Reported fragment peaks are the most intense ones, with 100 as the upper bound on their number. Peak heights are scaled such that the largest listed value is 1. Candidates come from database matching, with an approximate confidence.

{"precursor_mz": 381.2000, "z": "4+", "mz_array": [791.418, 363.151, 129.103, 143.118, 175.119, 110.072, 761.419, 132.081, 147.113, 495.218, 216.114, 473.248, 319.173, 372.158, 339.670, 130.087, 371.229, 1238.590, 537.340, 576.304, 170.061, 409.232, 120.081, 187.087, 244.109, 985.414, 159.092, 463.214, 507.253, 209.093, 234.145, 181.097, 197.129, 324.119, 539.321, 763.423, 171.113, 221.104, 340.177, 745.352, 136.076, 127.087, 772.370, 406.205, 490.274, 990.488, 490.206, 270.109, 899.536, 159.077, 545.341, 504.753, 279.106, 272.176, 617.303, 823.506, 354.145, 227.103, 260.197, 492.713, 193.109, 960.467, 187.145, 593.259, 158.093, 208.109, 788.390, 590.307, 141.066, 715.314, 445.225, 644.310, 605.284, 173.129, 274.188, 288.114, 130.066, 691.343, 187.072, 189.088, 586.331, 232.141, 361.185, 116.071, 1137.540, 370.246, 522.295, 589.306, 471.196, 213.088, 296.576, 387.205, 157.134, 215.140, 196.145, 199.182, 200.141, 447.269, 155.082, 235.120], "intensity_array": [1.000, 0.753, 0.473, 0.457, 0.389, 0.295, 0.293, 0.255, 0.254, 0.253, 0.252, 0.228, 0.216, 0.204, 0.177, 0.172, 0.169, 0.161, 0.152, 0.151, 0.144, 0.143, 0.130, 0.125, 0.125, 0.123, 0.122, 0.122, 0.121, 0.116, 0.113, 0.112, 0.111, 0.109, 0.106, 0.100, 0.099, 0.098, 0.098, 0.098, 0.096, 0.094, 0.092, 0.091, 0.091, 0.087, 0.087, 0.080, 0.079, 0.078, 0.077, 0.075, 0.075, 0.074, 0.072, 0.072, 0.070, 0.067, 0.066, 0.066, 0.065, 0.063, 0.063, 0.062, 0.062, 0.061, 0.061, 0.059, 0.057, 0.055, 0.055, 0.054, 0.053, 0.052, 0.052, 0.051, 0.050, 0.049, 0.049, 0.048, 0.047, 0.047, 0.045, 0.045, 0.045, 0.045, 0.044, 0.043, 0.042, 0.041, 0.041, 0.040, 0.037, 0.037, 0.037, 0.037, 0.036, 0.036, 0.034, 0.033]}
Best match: GLITEHVQHTGSSR
Chance of being right: 98%
Modifications: none | Formula: C63H104N22O22 | Mass error: +0.9 ppm | Bonds covered: 9 of 13 | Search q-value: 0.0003 | Order taken from the database: G1-L2, H6-V7, G11-S13
Fragment assignments: 110.072: imm. H, 143.118: a(2), 158.093: y(1)-NH3, 171.113: b(2), 175.119: y(1), 406.205: y(4), 504.753: y(9)++, 507.253: y(5), 644.310: y(6), 772.370: y(7), 990.488: y(9)-H2O, 1137.540: y(10), 1238.590: y(11)

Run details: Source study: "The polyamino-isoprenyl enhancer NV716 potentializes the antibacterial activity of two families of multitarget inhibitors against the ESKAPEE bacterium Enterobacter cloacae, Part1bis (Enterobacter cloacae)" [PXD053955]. Species of origin: Enterobacter cloacae. Sample conditions: strain: ATCC 23355; material: cell lysate; extract: streptavidin enrichment of click-labelled proteins. Cleaved with trypsin. Measured on Q Exactive Plus. Where isotope peaks gave a fragment's charge, it was converted to its singly charged m/z.